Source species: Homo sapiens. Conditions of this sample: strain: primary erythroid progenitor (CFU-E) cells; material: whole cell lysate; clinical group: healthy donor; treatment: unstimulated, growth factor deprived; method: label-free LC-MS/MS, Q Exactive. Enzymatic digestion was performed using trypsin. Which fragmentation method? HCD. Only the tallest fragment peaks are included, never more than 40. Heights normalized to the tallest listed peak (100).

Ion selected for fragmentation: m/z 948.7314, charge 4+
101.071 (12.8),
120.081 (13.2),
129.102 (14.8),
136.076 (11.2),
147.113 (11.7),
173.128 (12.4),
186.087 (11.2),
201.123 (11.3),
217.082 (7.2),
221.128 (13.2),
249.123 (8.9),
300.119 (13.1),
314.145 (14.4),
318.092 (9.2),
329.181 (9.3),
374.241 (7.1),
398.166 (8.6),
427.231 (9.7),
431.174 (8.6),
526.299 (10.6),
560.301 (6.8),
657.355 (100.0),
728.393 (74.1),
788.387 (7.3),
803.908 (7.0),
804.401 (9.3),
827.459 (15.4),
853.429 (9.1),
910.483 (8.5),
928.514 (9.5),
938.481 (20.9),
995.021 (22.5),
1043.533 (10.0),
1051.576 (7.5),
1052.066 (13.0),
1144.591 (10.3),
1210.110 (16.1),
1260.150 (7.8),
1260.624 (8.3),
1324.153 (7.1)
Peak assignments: y1 +K at 147.11 | y3 +NL at 374.24 | y5 +GE at 560.30 | y6 +P at 657.36 | y6++ at 329.18 | y7 +A at 728.39 | y8 +V at 827.46 | y9 +T at 928.51 | y10 +D at 1043.53 | y11 +T at 1144.59 | b2 +GQ at 186.09 | b3 +Q at 314.15 | b4 +L at 427.23 | b5 +V at 526.30 | b7 +MM at 788.39 | b15++ at 853.43 | b17++ +LG at 938.48 | b18++ +I at 995.02 | b19++ +L at 1051.58 | b22++ +SDD at 1210.11 | b24++ +VE at 1324.15 | y1-H2O at 129.10 | LS-CO internal at 173.13 | LS internal at 201.12 | TD internal at 217.08 | SDD internal at 318.09 | PGEN internal at 398.17 | LSDD internal at 431.17 | Imm-Q at 101.07
ID: GQQLVMMPNKHNVEVLGILSDDVETDTVAPGENLK via the M+1 peak (90%)
Modified residues: none; Calculated mass: 3789.8917 Da; Cleavages seen: 19 of 34; Protein match: Eukaryotic peptide chain release factor GTP-binding subunit ERF3A (GSPT1, P15170); Position in protein: 329-363; Organism: Homo sapiens; Order not shown by the fragments: G1-Q2, P8-V15, L16-G17, S20-D22, V23-E24, G31-E32, N33-L34